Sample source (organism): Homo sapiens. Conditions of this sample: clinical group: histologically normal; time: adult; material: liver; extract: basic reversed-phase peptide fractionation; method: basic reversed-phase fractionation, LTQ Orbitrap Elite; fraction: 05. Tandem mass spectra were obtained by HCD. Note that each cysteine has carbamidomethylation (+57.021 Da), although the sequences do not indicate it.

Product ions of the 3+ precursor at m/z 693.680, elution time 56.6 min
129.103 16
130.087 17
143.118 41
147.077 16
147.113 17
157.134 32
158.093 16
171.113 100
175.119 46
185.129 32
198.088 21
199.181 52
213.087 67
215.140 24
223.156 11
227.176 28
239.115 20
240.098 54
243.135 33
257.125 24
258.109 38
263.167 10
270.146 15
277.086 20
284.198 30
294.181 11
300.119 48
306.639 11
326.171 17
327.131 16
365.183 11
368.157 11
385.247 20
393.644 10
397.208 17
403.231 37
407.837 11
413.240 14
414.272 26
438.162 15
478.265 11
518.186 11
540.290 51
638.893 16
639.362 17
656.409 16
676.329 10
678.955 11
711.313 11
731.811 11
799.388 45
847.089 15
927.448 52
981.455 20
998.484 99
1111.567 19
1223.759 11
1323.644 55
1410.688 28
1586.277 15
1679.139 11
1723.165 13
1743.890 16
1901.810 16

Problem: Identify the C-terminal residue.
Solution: Arginine, written R.

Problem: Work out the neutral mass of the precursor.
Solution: Computed: 2078.018 Da. Method: (m/z − 1.00728) × 3.

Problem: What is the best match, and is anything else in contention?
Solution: {"VALEQQSPDIAQCVHLDR": "99%"}

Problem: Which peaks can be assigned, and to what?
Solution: 171.113: b2, 998.484: y8, 213.087: int. PD, 1323.644: y11, 240.098: int. EQ-H2O, 927.448: y7, 540.290: y4, 300.119: int. SPD, 175.119: y1, 799.388: y6, 143.118: a2, 258.109: int. EQ, 403.231: y3, 243.135: int. LE, 185.129: int. AL, 157.134: int. AL-CO, 284.198: b3, 1410.688: y12, 215.140: int. LE-CO, 257.125: int. QQ, 385.247: a4, 981.455: y8-NH3, 1111.567: y9, 397.208: int. PDIA, 326.171: int. PDI, 639.362: y5, 158.093: y1-NH3, 413.240: b4

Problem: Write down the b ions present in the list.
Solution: b2, b3 and b4.

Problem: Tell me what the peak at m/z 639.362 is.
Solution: The peak at m/z 639.362 comes from y5, that is, the last 5 residues (VHLDR), charge 1+.

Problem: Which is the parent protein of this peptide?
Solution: S-adenosylmethionine synthase isoform type-1 (MAT1A, Q00266), residues 108 to 125.